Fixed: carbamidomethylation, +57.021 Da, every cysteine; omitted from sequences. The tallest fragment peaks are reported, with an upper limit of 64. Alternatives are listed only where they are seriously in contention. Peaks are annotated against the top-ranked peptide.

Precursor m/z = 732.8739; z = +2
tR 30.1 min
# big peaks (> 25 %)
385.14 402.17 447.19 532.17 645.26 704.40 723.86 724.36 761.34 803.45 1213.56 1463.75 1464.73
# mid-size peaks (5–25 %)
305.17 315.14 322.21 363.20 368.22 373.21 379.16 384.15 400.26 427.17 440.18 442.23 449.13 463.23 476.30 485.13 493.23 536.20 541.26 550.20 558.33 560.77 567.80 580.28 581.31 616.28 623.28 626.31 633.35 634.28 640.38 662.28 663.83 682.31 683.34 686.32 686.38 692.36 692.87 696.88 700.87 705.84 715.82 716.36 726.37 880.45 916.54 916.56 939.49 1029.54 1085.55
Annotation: y6 633.35, y7 704.40, y8 803.45, y9 916.54, y11(2+) 567.80, b4 402.17, b6 662.28, b7 761.34, y7-H2O 686.38, b4-H2O 384.15, b4-NH3 385.14, b5-NH3 532.17, a6 634.28, precursor-H2O(2+) 723.86, internal GTLT 373.21, internal DAM[Oxidation]I 447.19, precursor-H2O(2+) isotope 724.36
Proposed sequence: QSDAM[Oxidation]IVAGTLTNK
Probability: 90%
Modified residues: oxidation on M5; Chemical formula: C60H105N17O23S; Calculated mass: 1463.7290 Da; Mass error: +2.9 ppm; Share of listed intensity explained: 40%; Backbone bonds with an ion: 6 of 13; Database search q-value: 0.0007; Organism: Chlamydomonas reinhardtii; Precursor neutral mass: 1463.733 Da; Order taken from the database: Q1-D3, G9-K14

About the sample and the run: Species of origin: Chlamydomonas reinhardtii. The study asks how mitochondrial complex I, including the ferredoxin bridge and carbonic anhydrase domain, is assembled in Chlamydomonas reinhardtii, focusing on the assembly factor NDUFAF3. Mitochondria from a strain with C-terminally 3xFLAG-tagged NDUFAF3 were used for anti-FLAG immunoprecipitations, compared with wild-type mitochondria. Protein G immunoprecipitations with or without TYKY antibodies were also run, and interacting proteins were identified by mass spectrometry. Conditions of this sample: material: purified mitochondria; extract: immunoprecipitation eluate. enzyme=trypsin. Acquisition was done on Q Exactive.